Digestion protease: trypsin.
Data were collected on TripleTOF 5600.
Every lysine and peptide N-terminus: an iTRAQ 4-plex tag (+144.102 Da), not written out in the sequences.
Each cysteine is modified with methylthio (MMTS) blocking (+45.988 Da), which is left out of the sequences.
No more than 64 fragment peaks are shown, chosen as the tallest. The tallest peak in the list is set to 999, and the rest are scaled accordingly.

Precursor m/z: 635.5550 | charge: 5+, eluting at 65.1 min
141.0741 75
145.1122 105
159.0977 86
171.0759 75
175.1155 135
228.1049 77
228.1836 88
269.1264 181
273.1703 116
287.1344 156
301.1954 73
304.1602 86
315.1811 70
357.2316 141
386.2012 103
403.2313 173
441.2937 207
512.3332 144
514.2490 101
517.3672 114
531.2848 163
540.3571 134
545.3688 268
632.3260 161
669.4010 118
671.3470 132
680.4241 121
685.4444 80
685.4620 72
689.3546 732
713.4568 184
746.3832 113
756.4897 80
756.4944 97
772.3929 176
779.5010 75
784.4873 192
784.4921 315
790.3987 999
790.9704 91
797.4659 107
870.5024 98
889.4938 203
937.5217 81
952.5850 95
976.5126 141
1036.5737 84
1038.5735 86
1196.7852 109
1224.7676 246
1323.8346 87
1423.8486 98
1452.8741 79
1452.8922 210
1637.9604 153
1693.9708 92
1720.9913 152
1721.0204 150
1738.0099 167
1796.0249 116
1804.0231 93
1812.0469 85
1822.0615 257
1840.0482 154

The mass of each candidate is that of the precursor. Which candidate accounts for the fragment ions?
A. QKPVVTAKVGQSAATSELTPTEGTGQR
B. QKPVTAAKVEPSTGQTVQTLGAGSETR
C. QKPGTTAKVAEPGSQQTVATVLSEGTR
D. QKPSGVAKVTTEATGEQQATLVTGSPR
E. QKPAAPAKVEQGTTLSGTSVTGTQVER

Option E, QKPAAPAKVEQGTTLSGTSVTGTQVER.

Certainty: 99%
Fragment assignments:
y1 175.12
y2 304.16
y3 403.23
y4 531.28
y5 632.33
y6 689.35
y7 790.40
y9 976.51
b1 273.17
b2 545.37
b4 713.46
b4^2 357.23
b5 784.49
b7 952.59
b8 1224.77
b9 1323.83
b10 1452.89
b11^2 790.97
b12 1637.96
b14 1840.05
y2-NH3 287.13
y3-NH3 386.20
y6-H2O 671.35
y7-H2O 772.39
b13-H2O 1721.02
b14-H2O 1822.06
a2 517.37
a5 756.49
a8 1196.79
internal-KPA 441.29
internal-PAKV 540.36
internal-PAKVE 669.40
internal-PAKVEQ 797.47